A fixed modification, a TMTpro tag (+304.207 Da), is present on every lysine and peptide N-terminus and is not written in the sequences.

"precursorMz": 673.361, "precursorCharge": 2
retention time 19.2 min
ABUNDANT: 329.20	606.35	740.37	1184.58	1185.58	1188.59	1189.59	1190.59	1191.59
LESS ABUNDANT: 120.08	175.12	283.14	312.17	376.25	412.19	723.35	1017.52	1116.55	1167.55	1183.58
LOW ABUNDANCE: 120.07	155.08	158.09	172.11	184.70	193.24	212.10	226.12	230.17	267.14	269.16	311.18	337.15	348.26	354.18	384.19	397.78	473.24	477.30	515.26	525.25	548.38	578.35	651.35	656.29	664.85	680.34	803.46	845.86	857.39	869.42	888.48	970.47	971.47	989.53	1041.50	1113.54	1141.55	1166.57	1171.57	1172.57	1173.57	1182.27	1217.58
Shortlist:
  ATEPQGEPGR, firm, 99%
Modified residues: only the fixed ones; Elemental formula: C50[13C]7H93N15[15N]2O20; Matched intensity: 41%; Cleavages seen: 7 of 9; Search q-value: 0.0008; Source protein: Rab11 family-interacting protein 5 (Rab11fip5, Q6ZQ33); Position in protein: 714-723; Species: Mus musculus; Order not fixed by the main ion series: P4-Q5, P8-G9
Ion assignments: y1-NH3 (158.09), y1 (175.12), int. PQG (283.14), y3-H2O (311.18), y3-NH3 (312.17), y3 (329.20), a1 (348.26), b1 (376.25), int. EPQG (412.19), b2 (477.30), y5 (515.26), a3 (578.35), b3 (606.35), precursor-NH3²⁺ (664.85), y7-NH3 (723.35), y7 (740.37), y8 (869.42), b6 (888.48), y9 (970.47), y9 13C (971.47), a7 (989.53), b7 (1017.52)

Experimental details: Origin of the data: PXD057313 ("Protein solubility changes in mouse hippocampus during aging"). Sample from Mus musculus. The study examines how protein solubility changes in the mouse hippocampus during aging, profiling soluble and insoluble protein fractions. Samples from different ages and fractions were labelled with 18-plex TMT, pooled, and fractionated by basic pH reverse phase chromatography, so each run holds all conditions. Recorded for this sample: run type: fraction series; material: hippocampus; fraction: 15. Enzymatic digestion was performed using trypsin. Which instrument and fragmentation? Orbitrap Exploris 480 and HCD.